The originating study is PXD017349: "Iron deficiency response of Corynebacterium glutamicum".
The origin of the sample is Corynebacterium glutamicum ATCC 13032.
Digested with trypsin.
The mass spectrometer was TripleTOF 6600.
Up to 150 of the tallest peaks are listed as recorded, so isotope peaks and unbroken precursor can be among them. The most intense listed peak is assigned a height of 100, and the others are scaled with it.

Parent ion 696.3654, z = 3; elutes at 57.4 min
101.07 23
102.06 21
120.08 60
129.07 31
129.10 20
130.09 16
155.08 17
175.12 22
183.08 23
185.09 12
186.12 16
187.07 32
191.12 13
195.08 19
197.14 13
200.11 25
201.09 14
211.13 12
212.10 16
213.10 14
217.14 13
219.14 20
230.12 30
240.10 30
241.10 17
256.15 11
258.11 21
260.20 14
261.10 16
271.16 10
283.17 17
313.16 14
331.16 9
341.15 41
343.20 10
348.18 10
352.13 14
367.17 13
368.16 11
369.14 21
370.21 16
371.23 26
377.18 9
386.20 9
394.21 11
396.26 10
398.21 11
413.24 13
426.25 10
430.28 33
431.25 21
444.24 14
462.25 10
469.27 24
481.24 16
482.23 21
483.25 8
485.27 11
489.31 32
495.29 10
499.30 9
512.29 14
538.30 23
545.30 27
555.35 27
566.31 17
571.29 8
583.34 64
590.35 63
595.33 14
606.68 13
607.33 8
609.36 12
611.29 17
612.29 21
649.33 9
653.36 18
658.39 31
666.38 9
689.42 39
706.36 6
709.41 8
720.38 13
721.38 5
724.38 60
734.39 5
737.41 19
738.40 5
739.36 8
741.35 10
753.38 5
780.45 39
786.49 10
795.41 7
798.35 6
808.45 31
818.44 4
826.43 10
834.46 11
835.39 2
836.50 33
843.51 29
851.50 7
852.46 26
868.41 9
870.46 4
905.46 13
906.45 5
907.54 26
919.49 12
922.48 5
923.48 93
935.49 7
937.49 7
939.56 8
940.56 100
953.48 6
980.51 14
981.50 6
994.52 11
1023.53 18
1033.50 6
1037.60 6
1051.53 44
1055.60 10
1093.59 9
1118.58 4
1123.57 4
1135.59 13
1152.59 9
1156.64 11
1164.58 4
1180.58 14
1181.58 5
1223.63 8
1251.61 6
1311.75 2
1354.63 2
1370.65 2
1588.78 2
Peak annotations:
Q immonium: 101.07
E immonium: 102.06
F immonium: 120.08
y1-H2O: 129.10
y1-NH3: 130.09
b2-NH3: 183.08
y3-NH3(2+): 186.12
b2: 200.11
internal-ADA: 258.11
y2: 260.20
b5-H2O(2+): 283.17
internal-TTQ: 331.16
internal-PGAD: 341.15
internal-TQL: 343.20
y3-NH3: 371.23
y4: 489.31
y10-H2O(2+): 538.30
b5-NH3: 566.31
b5: 583.34
y5: 590.35
y6: 689.42
a7: 709.41
b7-NH3: 720.38
b7-NH3 iso1: 721.38
b7: 737.41
a8: 780.45
b8: 808.45
y7: 836.50
b9-H2O: 905.46
b9-NH3: 906.45
y8: 907.54
b9: 923.48
y18-H2O(2+): 935.49
b10: 994.52
b11: 1051.53
y10: 1093.59
a12: 1152.59
b12: 1180.58
b12 iso1: 1181.58
a13: 1223.63
b13: 1251.61
Top candidate: AQLRNPGADAGEAFVTTQLK
Reliability: 99%
Runners-up: none
Modifications: none
Molecular formula: C90H147N27O30
Calculated monoisotopic mass: 2086.0807 Da
Error: -3.0 ppm
Share of listed intensity explained: 41%
Bond coverage: 13 of 19
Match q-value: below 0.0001
Source protein: Pyruvate dehydrogenase E1 component (aceE, Q8NNF6)
Species: Corynebacterium glutamicum
Observed mass: 2086.074 Da
Order not shown by the fragments: A1-Q2, L3-N5, P6-G7, T17-Q18, L19-K20